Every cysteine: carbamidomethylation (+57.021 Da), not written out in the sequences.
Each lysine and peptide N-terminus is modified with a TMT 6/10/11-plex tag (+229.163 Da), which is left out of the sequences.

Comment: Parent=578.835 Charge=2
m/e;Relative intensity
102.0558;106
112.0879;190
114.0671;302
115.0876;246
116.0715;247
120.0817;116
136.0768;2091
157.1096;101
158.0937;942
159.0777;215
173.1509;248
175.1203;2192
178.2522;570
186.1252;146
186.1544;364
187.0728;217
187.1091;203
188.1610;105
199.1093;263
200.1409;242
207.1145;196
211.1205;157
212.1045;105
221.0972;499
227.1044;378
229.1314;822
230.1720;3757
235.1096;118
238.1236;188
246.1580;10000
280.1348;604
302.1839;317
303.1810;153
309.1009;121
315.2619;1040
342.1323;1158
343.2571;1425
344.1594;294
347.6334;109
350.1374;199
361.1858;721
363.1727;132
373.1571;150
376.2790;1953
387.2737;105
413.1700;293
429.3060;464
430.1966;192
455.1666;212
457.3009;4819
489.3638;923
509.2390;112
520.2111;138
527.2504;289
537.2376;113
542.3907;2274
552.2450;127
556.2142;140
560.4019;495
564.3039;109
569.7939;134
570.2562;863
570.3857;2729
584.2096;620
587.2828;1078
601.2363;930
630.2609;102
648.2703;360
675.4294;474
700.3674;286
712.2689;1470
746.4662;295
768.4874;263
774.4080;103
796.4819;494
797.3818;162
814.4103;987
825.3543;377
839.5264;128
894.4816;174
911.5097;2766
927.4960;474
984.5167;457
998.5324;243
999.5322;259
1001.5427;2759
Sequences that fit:
- LNIPEDAR: 0.99
Modified residues: only the fixed ones
Formula: C47[13C]4H86N13[15N]O16
Explained intensity: 65%
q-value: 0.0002
Source protein: DUF3231 family protein (Dhaf_1434, B8FNW3)
Neutral mass: 1155.655 Da
Order not fixed by the main ion series: P4-E5
Peaks accounted for:
y1 +R	175.12
y2 +A	246.16
y3 +D	361.19
y5 +PE	587.28
y6 +I	700.37
y7 +N	814.41
b1 +L	343.26
b2 +N	457.30
b3 +I	570.39
b5 +PE	796.48
b6 +D	911.51
y1-H2O	157.11
y1-NH3	158.09
y2-NH3	229.13
y3-NH3	344.16
y5-NH3	570.26
y7-NH3	797.38
b6-NH3	894.48
a1	315.26
a2	429.31
a3	542.39
a5	768.49
internal DA-CO	159.08
internal DA	187.07
internal PE-CO	199.11
internal PE	227.10
internal PED	342.13
internal PEDA	413.17
imm E	102.06
imm R-NH3	112.09
tag ion	230.17

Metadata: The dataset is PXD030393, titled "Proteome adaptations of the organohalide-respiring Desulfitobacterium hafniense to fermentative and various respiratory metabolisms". organism=Desulfitobacterium hafniense DCB-2. Sample details: strain: DCB-2; material: cells; extract: OFF-Gel peptide fraction; fraction: 01. Digestion: trypsin. Acquired on Orbitrap Fusion Lumos with HCD.